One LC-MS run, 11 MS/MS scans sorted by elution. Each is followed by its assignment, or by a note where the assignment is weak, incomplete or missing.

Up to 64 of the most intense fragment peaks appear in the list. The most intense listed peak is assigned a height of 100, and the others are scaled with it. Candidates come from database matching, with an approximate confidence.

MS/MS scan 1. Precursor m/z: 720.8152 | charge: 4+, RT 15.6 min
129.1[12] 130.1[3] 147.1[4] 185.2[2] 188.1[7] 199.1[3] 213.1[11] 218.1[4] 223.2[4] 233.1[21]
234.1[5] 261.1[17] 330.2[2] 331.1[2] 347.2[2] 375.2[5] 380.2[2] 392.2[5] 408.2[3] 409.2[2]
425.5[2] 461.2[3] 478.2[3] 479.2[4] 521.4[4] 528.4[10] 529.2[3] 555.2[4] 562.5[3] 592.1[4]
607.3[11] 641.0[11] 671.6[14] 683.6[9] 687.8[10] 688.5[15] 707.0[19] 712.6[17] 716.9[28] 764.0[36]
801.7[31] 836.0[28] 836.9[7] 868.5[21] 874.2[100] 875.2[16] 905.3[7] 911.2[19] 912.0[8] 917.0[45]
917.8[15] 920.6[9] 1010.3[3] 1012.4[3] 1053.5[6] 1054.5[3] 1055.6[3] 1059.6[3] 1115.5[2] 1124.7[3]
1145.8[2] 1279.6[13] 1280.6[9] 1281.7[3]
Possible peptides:
#1 MENCLGDSRHEAEKPETSENTETSGK isolated at M+1 - 0.40
#2 MENCLGDSRHEAEKPETSEN(deam)TETSGK - 0.30
#3 MENCLGDSR(cit)HEAEKPETSENTETSGK - 0.15
#4 none of these - 0.15
Source protein: LIM domain and actin-binding protein 1 (Lima1, Q9ERG0)
Position in protein: 161-186
Ions assigned, assuming the first:
y1-H2O: 129.1
y1: 147.1
a2: 233.1
b2: 261.1
a3: 347.2
y4: 392.2
b4-NH3: 461.2
b4: 478.2
y5: 521.4
y21^3: 764.0
y22^3: 801.7
y23^3: 836.0
y24^3: 874.2
y25^3: 917.0
y10: 1053.5
y10 iso1: 1054.5
a10: 1115.5
y12: 1279.6
y12 iso1: 1280.6

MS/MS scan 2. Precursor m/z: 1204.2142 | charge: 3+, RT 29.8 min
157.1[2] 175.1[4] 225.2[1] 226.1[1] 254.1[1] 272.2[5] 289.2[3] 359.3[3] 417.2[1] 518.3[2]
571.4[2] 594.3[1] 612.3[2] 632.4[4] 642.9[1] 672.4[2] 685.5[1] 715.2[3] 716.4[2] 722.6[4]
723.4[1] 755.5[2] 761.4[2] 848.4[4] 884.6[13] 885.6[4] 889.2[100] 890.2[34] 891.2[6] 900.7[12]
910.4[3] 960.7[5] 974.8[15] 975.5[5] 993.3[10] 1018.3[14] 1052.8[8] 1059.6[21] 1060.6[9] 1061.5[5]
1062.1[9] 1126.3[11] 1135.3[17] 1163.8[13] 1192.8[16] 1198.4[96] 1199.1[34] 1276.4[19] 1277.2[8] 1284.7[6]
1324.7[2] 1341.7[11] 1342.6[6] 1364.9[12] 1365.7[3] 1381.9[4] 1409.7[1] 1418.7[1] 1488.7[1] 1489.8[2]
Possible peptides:
#1 RPFAVTSQSFSSNSEGQHSSFGPQPNSENTQNR isolated at M+1 - 0.40
#2 RPFAVTSQSFSSNSEGQ(deam)HSSFGPQPNSENTQNR - 0.25
#3 RPFAVTSQ(deam)SFSSNSEGQHSSFGPQPNSENTQNR - 0.20
#4 none of these - 0.15
Ions assigned, assuming the first:
y1: 175.1
y2-NH3: 272.2
y2: 289.2
y5: 632.4
y7: 848.4
y16^2: 900.7
b18^2 or b9: 974.8
y18^2: 993.3
b19^2: 1018.3
b20-H2O^2: 1052.8
y9: 1059.6
y9 iso1: 1060.6
b21-H2O^2: 1126.3
b21^2: 1135.3
b22^2: 1163.8
y22-H2O^2: 1192.8
b24^2: 1276.4
y11: 1284.7
y12: 1341.7
y12 iso1: 1342.6

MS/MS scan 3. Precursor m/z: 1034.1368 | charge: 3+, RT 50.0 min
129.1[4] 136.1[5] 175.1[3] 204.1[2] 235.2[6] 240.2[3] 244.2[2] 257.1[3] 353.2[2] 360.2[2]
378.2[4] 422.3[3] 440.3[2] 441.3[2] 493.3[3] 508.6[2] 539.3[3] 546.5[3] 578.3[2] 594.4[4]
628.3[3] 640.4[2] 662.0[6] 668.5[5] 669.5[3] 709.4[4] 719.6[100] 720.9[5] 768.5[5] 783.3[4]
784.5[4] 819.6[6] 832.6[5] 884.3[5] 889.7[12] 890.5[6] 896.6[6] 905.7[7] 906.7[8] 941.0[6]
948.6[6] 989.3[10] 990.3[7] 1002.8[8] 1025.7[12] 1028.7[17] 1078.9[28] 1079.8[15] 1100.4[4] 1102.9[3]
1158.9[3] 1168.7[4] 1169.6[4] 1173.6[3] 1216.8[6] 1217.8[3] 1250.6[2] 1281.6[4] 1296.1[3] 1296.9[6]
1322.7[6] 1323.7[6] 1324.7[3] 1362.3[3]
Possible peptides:
#1 YVDMGCSGLRDAHEENPESILDEHVQR isolated at M+1 - 0.80
#2 YVDMGCSGLRDAHEEN(deam)PESILDEHVQR - 0.05
Source protein: Axin-1 (Axin1, O35625)
Position in protein: 450-476
Ions assigned, assuming the first:
y1: 175.1
a2: 235.2
b3-H2O: 360.2
b3: 378.2
y4: 539.3
y5: 668.5
y5 iso1: 669.5
b16^2: 889.7
y7: 896.6
b18^2: 1002.8
y18-H2O^2 or y18-NH3^2: 1078.9
y23^2: 1296.1
y11: 1322.7

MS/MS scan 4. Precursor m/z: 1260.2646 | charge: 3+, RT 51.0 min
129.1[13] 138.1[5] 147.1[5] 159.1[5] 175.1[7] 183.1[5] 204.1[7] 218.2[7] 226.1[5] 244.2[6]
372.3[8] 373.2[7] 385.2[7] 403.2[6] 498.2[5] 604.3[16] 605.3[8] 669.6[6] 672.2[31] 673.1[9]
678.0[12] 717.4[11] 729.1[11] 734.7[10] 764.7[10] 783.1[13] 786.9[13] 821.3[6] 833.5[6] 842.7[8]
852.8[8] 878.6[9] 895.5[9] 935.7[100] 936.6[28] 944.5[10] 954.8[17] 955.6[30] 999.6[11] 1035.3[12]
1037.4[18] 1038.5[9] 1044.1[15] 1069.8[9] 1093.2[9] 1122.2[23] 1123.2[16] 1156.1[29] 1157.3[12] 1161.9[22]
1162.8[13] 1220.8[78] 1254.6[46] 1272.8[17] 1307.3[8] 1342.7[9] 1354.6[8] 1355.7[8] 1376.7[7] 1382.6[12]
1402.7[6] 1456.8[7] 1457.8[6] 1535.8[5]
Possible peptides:
#1 DKEAEADLSFQSFHSTQTDLAPSPGKASDIPSSDAK isolated at M+1 - 0.75
#2 DKEAEADLSFQSFHSTQ(deam)TDLAPSPGKASDIPSSDAK - 0.15
Source protein: Ankycorbin (Rai14, Q9EP71)
Position in protein: 377-412
Ions assigned, assuming the first:
y1-H2O: 129.1
y1: 147.1
y2: 218.2
b2-H2O: 226.1
b2: 244.2
y4-NH3: 403.2
y6: 604.3
y6 iso1: 605.3
y7: 717.4
y15^2: 729.1
b13^2: 734.7
y16^2 or y23-H2O^3: 764.7
y18^2: 878.6
b19^2: 1069.8
b21^2: 1161.9
y13 or y25^2: 1272.8
y14-NH3: 1342.7
y15: 1456.8
y15 iso1: 1457.8

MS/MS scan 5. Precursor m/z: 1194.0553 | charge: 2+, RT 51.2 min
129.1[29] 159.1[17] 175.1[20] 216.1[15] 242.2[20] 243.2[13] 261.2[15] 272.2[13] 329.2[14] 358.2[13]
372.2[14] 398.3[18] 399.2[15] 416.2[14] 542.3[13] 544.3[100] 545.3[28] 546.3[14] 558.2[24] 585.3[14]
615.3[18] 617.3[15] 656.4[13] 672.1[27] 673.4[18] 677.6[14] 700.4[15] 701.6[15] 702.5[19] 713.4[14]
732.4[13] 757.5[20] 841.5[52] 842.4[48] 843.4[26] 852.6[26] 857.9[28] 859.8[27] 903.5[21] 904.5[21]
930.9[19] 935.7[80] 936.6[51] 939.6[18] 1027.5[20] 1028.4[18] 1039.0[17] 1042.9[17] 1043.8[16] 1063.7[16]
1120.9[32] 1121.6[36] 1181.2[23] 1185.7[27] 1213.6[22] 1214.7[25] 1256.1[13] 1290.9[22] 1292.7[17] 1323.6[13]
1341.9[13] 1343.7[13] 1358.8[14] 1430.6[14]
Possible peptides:
#1 IQSSPMTVISEGEGEPAEPADNK isolated at M+1 - 0.90
PTMs: none
Calculated monoisotopic mass: 2385.1006 Da
Matched intensity: 29%
Source protein: NHS-like protein 1 (Nhsl1, Q8CAF4)
Position in protein: 1508-1530
Ions assigned:
y1-H2O: 129.1
b2: 242.2
y2: 261.2
b3: 329.2
y3-H2O: 358.2
b4-H2O: 398.3
b4: 416.2
y5: 544.3
y5 iso1: 545.3
y6-NH3: 656.4
y13^2: 672.1
y6: 673.4
y8: 841.5
b9-H2O: 939.6
y10 or b10-NH3: 1027.5
y12: 1213.6

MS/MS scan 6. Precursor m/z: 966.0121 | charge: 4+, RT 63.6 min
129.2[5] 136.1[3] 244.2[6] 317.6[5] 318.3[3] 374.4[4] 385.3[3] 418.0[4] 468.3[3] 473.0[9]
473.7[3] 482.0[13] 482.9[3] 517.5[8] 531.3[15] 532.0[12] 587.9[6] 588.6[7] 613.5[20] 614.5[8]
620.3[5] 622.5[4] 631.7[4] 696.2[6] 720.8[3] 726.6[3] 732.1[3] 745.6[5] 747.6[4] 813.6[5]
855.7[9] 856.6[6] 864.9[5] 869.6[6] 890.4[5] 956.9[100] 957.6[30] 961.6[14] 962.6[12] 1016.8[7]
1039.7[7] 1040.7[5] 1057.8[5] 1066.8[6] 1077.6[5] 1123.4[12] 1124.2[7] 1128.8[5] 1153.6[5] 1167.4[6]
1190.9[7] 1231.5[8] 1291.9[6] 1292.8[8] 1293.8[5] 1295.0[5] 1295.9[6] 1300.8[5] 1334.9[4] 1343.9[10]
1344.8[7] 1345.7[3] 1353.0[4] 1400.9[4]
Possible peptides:
#1 RVGLAHISQVISEVDGNRVTLSQENTQDSLPLQQK isolated at M+1 - 0.65
#2 RVGLAHISQVISEVDGN(deam)RVTLSQENTQDSLPLQQK - 0.10
#3 none of these - 0.25
Ions assigned, assuming the first:
b7^2: 374.4
y3-H2O: 385.3
b9-H2O^2: 473.0
b9^2: 482.0
b10^2: 531.3
b11^2: 587.9
y5: 613.5
y5 iso1: 614.5
y6: 726.6
b7: 747.6
y7: 813.6
b18-H2O^2: 957.6
p-H2O^4: 961.6
b20^2: 1066.8
b21^2: 1123.4
y20^2: 1128.8
y24^2: 1343.9

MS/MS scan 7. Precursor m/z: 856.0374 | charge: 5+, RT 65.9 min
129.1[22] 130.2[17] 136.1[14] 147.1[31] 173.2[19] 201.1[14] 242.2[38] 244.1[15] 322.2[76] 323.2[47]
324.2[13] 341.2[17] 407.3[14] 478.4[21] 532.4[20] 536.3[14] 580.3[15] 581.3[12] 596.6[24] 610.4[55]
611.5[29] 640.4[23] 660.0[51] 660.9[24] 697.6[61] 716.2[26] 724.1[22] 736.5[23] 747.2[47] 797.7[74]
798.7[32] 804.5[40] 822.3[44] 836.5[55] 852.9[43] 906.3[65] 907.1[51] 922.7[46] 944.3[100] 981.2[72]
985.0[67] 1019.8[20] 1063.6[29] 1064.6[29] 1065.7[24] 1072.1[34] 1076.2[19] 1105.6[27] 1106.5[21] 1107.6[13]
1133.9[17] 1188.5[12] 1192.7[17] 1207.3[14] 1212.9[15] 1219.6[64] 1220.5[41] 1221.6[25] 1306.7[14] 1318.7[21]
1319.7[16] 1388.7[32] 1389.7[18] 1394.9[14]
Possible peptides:
#1 IQVHYYEDGNVQLVSHKDIQDSLTVSN(deam)EVQTAKEFIK - 0.55
#2 IQVHYYEDGNVQLVSHKDIQDSLTVSNEVQTAKEFIK isolated at M+1 - 0.25
#3 IQVHYYEDGNVQLVSHKDIQDSLTVSNEVQ(deam)TAKEFIK - 0.10
#4 IQVHYYEDGNVQLVSHKDIQ(deam)DSLTVSNEVQTAKEFIK - 0.05
Source protein: F-actin-capping protein subunit alpha-2 (Capza2, P47754)
Position in protein: 194-230
Ions assigned, assuming the first:
y1-H2O: 129.1
Y immonium: 136.1
y1: 147.1
b2: 242.2
b3: 341.2
y3: 407.3
b4: 478.4
y9^2: 532.4
y4: 536.3
b10^2: 610.4
b11^2: 660.0
b12^2: 724.1
b6: 804.5
y7: 836.5
y25^3: 944.3
y18^2: 1019.8
y9 or b18^2: 1063.6
b28^3: 1072.1
y19^2: 1076.2
b9: 1105.6
b9 iso1: 1106.5
y20^2: 1133.9
y10: 1192.7
y32^3: 1212.9
b10: 1219.6
b10 iso1: 1220.5
b11: 1318.7
b11 iso1: 1319.7
y36^3: 1388.7
y12: 1394.9

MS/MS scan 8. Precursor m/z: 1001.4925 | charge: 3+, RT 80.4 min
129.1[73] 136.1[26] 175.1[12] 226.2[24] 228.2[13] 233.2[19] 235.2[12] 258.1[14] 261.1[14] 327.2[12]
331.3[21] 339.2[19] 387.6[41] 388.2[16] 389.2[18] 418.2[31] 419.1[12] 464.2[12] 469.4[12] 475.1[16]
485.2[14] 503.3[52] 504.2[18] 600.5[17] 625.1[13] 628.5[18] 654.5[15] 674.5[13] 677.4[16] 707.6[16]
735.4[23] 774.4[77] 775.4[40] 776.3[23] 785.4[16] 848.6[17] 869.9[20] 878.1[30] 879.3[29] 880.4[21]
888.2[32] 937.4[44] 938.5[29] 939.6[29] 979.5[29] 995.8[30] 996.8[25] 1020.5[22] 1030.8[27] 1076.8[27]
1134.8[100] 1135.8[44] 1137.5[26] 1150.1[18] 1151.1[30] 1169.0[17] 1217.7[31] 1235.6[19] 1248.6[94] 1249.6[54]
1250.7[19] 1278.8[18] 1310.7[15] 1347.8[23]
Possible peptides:
#1 LFKNPC(diox)AMFASGEVKVPVGDSFLDSPSK - 0.50
#2 LFKNPCAM(diox)FASGEVKVPVGDSFLDSPSK - 0.40
Source protein: Supervillin (Svil, Q8K4L3)
Position in protein: 1053-1080
Ions assigned, assuming the first:
y1-H2O: 129.1
a2: 233.2
b2: 261.1
y3: 331.3
b3: 389.2
y4: 418.2
y4 iso1: 419.1
b8^2: 469.4
b4-H2O: 485.2
b4: 503.3
b4 iso1: 504.2
b5: 600.5
y12^2: 625.1
y13^2: 674.5
b6: 735.4
b16^2: 878.1
y8: 880.4
b8: 937.4
b8 iso1: 938.5
p-H2O^3: 995.8
y22^2: 1134.8
b10-H2O: 1137.5
b23^2: 1235.6
y12: 1248.6
y12 iso1: 1249.6
y13: 1347.8

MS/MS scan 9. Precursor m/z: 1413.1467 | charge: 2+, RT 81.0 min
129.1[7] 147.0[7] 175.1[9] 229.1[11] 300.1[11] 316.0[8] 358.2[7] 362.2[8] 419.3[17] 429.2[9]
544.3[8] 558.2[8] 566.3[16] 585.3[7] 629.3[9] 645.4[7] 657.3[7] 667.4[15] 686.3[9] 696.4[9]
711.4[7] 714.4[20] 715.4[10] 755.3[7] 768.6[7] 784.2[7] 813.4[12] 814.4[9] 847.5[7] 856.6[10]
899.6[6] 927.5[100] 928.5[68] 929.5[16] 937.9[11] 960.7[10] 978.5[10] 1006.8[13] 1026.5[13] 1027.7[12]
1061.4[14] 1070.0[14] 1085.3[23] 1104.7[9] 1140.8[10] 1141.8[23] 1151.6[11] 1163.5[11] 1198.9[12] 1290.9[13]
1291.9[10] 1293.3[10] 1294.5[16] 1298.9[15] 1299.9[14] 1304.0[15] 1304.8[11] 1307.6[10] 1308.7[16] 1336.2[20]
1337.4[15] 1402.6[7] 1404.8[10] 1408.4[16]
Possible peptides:
#1 VEAEDLGVYYCFQGSHVPYTFGGGTK isolated at M+1 - 0.45
#2 VEAEDLGVYYCFQ(deam)GSHVPYTFGGGTK - 0.35
#3 none of these - 0.20
Ions assigned, assuming the first:
y1-H2O: 129.1
y1: 147.0
b2: 229.1
b3: 300.1
y4: 362.2
y5: 419.3
b4: 429.2
b5: 544.3
y6: 566.3
a6: 629.3
y13-H2O^2: 645.4
b6: 657.3
y7: 667.4
a7: 686.3
b7-H2O: 696.4
b7: 714.4
b7 iso1: 715.4
b8: 813.4
y9: 927.5
y9 iso1: 928.5
y10: 1026.5
y11: 1163.5
y13: 1307.6

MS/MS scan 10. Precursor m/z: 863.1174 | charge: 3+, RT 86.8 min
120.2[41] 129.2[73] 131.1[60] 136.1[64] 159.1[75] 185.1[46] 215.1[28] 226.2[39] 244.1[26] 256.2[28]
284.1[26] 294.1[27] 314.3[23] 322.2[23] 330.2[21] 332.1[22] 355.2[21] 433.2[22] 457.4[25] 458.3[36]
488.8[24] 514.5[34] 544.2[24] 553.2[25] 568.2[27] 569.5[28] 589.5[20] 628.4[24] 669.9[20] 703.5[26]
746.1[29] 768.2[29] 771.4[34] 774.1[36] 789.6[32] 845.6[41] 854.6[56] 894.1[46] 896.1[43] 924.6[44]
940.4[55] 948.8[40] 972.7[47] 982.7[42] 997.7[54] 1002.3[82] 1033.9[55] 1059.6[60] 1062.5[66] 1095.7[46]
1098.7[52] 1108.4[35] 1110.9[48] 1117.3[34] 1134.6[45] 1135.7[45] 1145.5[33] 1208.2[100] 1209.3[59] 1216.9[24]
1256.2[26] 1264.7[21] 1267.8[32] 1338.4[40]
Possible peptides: not identified

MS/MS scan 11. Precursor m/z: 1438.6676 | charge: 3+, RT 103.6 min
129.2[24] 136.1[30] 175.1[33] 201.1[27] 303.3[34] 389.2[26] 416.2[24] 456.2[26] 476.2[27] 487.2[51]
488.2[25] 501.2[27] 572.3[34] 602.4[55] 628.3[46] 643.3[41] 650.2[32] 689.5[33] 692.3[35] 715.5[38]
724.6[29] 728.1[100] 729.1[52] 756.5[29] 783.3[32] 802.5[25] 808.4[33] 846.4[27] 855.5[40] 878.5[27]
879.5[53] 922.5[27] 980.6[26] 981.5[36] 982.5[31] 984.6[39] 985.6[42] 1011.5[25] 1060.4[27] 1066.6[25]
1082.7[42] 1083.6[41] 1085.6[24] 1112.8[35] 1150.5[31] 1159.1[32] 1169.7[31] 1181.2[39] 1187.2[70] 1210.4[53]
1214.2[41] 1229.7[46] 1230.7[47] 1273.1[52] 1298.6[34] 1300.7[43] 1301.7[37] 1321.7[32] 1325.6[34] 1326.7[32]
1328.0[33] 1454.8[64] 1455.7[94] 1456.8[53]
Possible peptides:
#1 FGMDKIYEGQVEVNGGEYNVESIDGQPGAFTCYLDAGLAR isolated at M+1 - 0.75
#2 FGMDKIYEGQVEVN(deam)GGEYNVESIDGQPGAFTCYLDAGLAR - 0.10
Source protein: Large ribosomal subunit protein uL18 (Rpl5, P47962)
Position in protein: 113-152
Ions assigned, assuming the first:
Y immonium: 136.1
y1: 175.1
y4: 416.2
y5: 487.2
y6: 602.4
b6: 692.3
y7: 715.5
y14^2: 728.1
b7: 855.5
y8: 878.5
y9: 981.5
b8: 984.6
y10: 1082.7
b10: 1169.7
y11: 1229.7
y23^2: 1230.7
y12: 1300.7
y12 iso1: 1301.7
y14: 1454.8

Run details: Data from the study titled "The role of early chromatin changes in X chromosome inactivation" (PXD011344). Sample origin: Mus musculus. Sample conditions: strain: TX1072 female embryonic stem cell line or derived clone; material: embryonic stem cell nuclear extract; extract: anti-FLAG immunoprecipitation, on-bead digest. Digestion enzyme: trypsin. Spectra were acquired by HCD fragmentation; the instrument was Orbitrap Fusion. Expect fragment mass errors of up to 0.5 m/z.